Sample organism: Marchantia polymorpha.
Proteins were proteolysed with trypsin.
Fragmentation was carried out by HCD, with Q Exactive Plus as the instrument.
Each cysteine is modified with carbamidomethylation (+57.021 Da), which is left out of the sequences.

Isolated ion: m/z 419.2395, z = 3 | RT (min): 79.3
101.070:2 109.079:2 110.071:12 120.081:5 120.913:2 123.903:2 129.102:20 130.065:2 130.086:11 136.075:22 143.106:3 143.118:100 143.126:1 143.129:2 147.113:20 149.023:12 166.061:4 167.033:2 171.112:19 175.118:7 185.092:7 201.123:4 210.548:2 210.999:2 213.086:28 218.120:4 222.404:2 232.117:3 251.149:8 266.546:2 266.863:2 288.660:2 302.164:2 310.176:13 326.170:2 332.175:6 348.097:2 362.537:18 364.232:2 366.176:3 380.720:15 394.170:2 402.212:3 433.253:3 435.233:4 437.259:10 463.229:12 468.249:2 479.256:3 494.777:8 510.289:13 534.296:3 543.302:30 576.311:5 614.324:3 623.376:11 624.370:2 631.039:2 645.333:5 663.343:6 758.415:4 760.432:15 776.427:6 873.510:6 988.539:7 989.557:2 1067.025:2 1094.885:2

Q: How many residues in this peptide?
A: Number of residues: 11.

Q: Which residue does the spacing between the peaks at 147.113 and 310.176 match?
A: Spacing 163.063 -> tyrosine (Y), residue mass 163.063.

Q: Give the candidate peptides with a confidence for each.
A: GLPDIHLSLYK
Conf.: 99%

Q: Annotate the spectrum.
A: 110.071 is Imm-H; 129.102 is y1-H2O; 130.086 is y1-NH3; 136.075 is Imm-Y; 143.118 is a2; 147.113 is y1; 171.112 is b2; 185.092 is int(PD-CO); 201.123 is int(LS); 213.086 is int(PD); 251.149 is int(IH); 310.176 is y2; 326.170 is int(LPD); 362.537 is y9(3+); 364.232 is int(IHL); 366.176 is int(DIH); 380.720 is y6(2+); 437.259 is y7(2+); 463.229 is int(PDIH); 479.256 is int(DIHL); 494.777 is y8(2+); 510.289 is y4; 534.296 is y9-H2O(2+); 543.302 is y9(2+); 576.311 is int(PDIHL); 623.376 is y5; 663.343 is int(PDIHLS); 760.432 is y6; 873.510 is y7; 988.539 is y8